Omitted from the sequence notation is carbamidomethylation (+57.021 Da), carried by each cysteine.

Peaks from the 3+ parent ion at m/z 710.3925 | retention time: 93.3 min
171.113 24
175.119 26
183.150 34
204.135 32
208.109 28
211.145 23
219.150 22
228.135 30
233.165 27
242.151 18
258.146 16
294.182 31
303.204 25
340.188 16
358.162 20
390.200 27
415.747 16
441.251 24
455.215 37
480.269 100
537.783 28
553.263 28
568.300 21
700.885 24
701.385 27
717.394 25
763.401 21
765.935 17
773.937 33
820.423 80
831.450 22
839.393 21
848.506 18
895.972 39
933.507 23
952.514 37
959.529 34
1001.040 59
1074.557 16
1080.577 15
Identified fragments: 175.119 [y1], 415.747 [y7^2], 959.529 [y8], 480.269 [y8^2], 1074.557 [y9], 537.783 [y9^2], 717.394 [y12^2], 773.937 [y13^2], 831.450 [y14^2], 895.972 [y15^2], 952.514 [y16^2], 1001.040 [y17^2], 340.188 [b6-NH3^2], 258.146 [int. GVT], 358.162 [int. LED], 455.215 [int. PLED], 568.300 [int. PLEDI]
Top candidate: KPLEDIIVFN(deam)EEGVTIRR
Posterior probability: 99%
Modified residues: deamidation on N10
Elemental formula: C95H157N25O30
Monoisotopic mass: 2128.1528 Da
Error: +1.3 ppm
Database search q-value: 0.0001
Source protein: OmpA family protein (ompF, D5RC11)
Protein's organism: Fusobacterium nucleatum
Observed mass: 2128.156 Da
Stretches of unproven order: I7-F9, E12-R17

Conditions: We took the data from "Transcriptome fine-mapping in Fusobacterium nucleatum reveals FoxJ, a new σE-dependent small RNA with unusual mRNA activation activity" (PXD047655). Sample: Fusobacterium nucleatum subsp. nucleatum ATCC 23726. Conditions of this sample: strain: ATCC 23726; material: cells; genome: NZ_CP028109.1. Digestion protease: trypsin. Spectra were acquired by HCD fragmentation; the instrument was Orbitrap Fusion.